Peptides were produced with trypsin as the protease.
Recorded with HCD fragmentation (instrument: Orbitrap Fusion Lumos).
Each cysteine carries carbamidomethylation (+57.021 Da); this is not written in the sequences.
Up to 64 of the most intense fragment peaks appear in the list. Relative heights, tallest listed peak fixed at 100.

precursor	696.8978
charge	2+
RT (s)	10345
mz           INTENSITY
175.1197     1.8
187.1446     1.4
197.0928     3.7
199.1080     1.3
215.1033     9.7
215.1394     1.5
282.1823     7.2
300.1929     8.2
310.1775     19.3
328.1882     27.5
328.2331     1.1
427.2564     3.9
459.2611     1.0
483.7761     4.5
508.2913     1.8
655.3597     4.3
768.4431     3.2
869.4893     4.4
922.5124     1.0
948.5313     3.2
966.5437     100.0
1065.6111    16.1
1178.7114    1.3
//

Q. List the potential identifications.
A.
  [Acetyl]-ATIVPTLFSFVR | 0.99

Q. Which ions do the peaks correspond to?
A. [(175.12, "y1"), (187.14, "int(TI-CO)"), (197.09, "b2-H2O"), (199.11, "int(PT)"), (215.10, "b2"), (215.14, "int(TI)"), (300.19, "a3"), (310.18, "b3-H2O"), (328.19, "b3"), (427.26, "b4"), (459.26, "int(PTLF)"), (483.78, "y8²⁺"), (508.29, "y4"), (655.36, "y5"), (768.44, "y6"), (869.49, "y7"), (948.53, "y8-H2O"), (966.54, "y8"), (1065.61, "y9")]

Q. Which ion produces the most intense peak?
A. Ion y8 is the peak at m/z 966.5437: the last 8 residues (PTLFSFVR), charge 1+.

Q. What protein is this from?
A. Putative deoxyribose-phosphate aldolase (F09E5.3, Q19264), residues 2 to 13.